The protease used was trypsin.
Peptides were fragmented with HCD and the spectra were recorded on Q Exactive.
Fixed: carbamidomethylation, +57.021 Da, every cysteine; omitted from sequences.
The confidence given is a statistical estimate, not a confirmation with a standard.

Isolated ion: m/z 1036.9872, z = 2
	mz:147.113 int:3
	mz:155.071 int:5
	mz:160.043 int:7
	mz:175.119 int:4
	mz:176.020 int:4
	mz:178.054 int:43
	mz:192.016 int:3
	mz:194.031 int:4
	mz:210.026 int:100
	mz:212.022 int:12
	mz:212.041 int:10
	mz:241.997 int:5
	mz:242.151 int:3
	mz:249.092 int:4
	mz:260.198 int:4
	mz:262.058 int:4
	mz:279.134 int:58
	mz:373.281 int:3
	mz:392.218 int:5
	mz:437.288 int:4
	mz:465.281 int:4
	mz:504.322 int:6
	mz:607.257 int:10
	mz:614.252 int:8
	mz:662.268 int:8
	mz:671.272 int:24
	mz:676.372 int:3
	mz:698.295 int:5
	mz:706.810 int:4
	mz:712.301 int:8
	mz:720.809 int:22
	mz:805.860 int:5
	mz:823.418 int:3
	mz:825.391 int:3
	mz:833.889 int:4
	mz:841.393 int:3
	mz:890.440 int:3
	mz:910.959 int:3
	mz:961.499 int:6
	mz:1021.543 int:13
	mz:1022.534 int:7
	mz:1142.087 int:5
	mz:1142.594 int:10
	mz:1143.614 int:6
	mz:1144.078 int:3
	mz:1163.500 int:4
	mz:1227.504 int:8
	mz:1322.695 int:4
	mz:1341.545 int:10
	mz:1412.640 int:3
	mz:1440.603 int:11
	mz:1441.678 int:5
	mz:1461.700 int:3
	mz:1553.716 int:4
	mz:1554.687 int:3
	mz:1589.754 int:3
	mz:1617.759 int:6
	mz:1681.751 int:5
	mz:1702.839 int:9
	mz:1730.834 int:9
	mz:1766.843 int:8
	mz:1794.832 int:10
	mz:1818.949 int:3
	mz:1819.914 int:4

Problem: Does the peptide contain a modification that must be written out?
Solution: Yes, this peptide has oxidation on M1.

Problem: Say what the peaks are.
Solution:
  279.134 y2 +PY
  392.218 y3 +L
  961.499 y9
  249.092 b2 +M[Oxidation]T
  1227.504 b10
  614.252 b10²⁺
  1341.545 b11 +N
  671.272 b11²⁺
  1440.603 b12 +V
  720.809 b12²⁺
  1553.716 b13 +I
  805.860 b14²⁺ +G
  1681.751 b15 +A
  841.393 b15²⁺
  1794.832 b16 +L
  1163.500 b10-CH4SO
  662.268 b11-H2O²⁺
  712.301 b12-NH3²⁺
  1617.759 b15-CH4SO
  1730.834 b16-CH4SO
  1766.843 a16
  242.151 IGA internal

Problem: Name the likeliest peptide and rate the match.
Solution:
- M[Oxidation]TEVNRSDYDNVIGALPY (very high)